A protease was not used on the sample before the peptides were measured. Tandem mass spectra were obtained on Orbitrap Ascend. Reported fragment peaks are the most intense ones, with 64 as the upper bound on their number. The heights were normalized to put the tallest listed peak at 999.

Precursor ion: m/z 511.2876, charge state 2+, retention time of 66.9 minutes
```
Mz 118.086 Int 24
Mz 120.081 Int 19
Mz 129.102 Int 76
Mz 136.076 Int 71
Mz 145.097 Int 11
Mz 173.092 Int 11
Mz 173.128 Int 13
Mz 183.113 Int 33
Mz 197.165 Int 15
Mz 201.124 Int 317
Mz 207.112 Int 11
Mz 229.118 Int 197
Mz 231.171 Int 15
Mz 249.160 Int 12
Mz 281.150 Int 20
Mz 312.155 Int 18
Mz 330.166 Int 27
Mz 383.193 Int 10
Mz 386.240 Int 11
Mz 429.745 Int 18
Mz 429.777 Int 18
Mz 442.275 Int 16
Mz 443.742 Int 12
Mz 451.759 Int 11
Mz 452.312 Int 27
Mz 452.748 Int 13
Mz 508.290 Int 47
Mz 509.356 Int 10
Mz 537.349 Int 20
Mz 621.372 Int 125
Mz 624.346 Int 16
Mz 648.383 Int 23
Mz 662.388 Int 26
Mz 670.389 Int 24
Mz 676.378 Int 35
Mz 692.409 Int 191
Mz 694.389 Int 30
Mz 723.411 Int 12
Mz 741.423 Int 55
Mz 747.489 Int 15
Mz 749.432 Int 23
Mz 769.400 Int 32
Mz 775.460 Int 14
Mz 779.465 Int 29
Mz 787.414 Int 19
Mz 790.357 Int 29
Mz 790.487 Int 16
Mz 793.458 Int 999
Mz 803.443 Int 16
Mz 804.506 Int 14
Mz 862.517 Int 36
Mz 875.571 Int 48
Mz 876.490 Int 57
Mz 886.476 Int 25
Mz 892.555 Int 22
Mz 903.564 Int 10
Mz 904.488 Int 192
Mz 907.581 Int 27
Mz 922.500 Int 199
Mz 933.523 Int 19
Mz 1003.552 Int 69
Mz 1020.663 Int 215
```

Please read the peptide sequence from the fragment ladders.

The precursor's neutral mass is 1020.561 Da, given m/z 511.2876 and charge 2+.

Series: y; read from: C-terminus; start: water plus a proton (19.018):
y1 118.086: +99.068 = V
y2 281.150: +163.064 = Y
y4 508.290: +227.140 = a gap, perhaps A + R, or L/I + N, or Q + V
y5 621.372: +113.082 = L/I
y6 692.409: +71.037 = A
y7 793.458: +101.049 = T
y8 922.500: +129.042 = E
What remains between the final y ion and the whole peptide (MH+)? 99.07 = V

The b ions, taken from the N-terminus, build up from a proton (1.007):
b2 229.118: +228.111 = a gap, perhaps D + L/I, or E + V, or M + P
b3 330.166: +101.048 = T
b 670.389: +340.223 = a gap (residues unknown)
b 741.423: +71.034 = A
b 904.488: +163.065 = Y
From the final b ion to the full peptide (MH+, water subtracted): 99.07 = V

From b 670.389, y 508.290 and the neutral mass: 156.10 = R

Peptide match VETALRAYV; calc. mass 1020.560 Da. Caveat: nothing in these steps tells L from I.

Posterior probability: 99%
Ion assignments: y1 at 118.086 | imm(Y) at 136.076 | int TA-CO at 145.097 | int TA at 173.092 | a2 at 201.124 | b2 at 229.118 | y2 at 281.150 | b3-H2O at 312.155 | b3 at 330.166 | b4-H2O at 383.193 | int TALR at 442.275 | b8-H2O++ at 443.742 | b8++ at 452.748 | y4 at 508.290 | y5 at 621.372 | b6 at 670.389 | y6 at 692.409 | b7-H2O at 723.411 | b7 at 741.423 | y7 at 793.458 | a8 at 876.490 | b8-H2O at 886.476 | b8 at 904.488 | y8 at 922.500